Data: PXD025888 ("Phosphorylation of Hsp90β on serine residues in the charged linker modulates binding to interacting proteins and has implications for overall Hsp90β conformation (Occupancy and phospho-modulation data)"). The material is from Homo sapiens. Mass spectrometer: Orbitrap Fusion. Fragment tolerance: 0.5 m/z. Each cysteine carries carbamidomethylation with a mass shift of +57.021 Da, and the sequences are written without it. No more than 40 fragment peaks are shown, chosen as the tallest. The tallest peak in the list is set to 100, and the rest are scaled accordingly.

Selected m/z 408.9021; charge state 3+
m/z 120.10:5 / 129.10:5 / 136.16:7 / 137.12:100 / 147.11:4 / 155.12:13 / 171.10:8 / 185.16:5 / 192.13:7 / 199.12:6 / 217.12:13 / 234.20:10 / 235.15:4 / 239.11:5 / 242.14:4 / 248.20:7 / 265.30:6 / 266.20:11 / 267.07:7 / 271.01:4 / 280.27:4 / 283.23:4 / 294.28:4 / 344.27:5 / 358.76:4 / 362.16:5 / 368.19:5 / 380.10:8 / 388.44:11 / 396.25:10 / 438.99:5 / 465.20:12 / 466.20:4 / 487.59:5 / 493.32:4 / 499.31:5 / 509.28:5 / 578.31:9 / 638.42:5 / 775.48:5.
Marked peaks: y1+ +K(+8) = 155.12, y2+ +Q = 283.23, y3+ +L = 396.25, y4+ +I = 509.28, y5+ +E = 638.42, y6+ +H = 775.48, y6++ = 388.44, y7++ +T = 438.99, b5++ = 294.28, b6++ +E = 358.76, y1-H2O+ = 137.12, y2-NH3+ = 266.20, b2-H2O+ = 234.20
Suggested sequence: DK(+8)PTHEILQK(+8)
Certainty: 0.99
Elemental formula: C41[13C]12H89N11[15N]4O17
Error: -0.0 ppm
Matched intensity: 53%
Cleavages seen: 7 of 9
Protein: Phosphorylase b kinase regulatory subunit beta (PHKB, Q93100)
Location: 721-730
Measured neutral mass: 1223.684 Da
Residues the ladder does not order: D1-P3